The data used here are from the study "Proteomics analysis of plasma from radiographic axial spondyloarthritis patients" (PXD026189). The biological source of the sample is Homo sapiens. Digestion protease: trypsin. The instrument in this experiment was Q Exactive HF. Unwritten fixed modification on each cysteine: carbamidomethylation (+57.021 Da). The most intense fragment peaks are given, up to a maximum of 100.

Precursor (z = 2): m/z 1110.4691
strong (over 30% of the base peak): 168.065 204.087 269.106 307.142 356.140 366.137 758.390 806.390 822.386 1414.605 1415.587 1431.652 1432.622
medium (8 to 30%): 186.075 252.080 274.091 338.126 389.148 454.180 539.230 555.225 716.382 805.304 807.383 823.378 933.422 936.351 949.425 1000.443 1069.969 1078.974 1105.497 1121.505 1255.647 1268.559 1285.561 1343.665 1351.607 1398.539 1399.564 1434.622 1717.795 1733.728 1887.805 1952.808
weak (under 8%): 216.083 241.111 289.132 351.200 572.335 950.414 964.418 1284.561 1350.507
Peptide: MHSMNGFMYGNQPGLTM[+15.9949]CK
Confidence in the match: 0.90
Mass error: +6.6 ppm | Intensity explained: 41% | Cleavages seen: 10 of 18 | Source protein: Ceruloplasmin (CP, P00450) | Location: 620-638 | Species: Homo sapiens | Neutral mass: 2218.924 Da | Residues the ladder does not order: M1-H2, N5-F7, G10-Q12, P13-L15, C18-K19
Identified fragments:
m/z 269.106: b2
m/z 822.386: y7
m/z 758.390: y7-CH4SO
m/z 356.140: b3
m/z 1415.587: y12
m/z 307.142: y2
m/z 1398.539: b12
m/z 555.225: y4
m/z 936.351: b8
m/z 805.304: b7
m/z 1351.607: y12-CH4SO
m/z 338.126: b3-H2O
m/z 1887.805: y17-CH4SO
m/z 1285.561: y11 M+1
m/z 1121.505: y10
m/z 1733.728: y15
m/z 454.180: y3
m/z 933.422: y8-NH3
m/z 1284.561: y11
m/z 289.132: y2-H2O
m/z 241.111: a2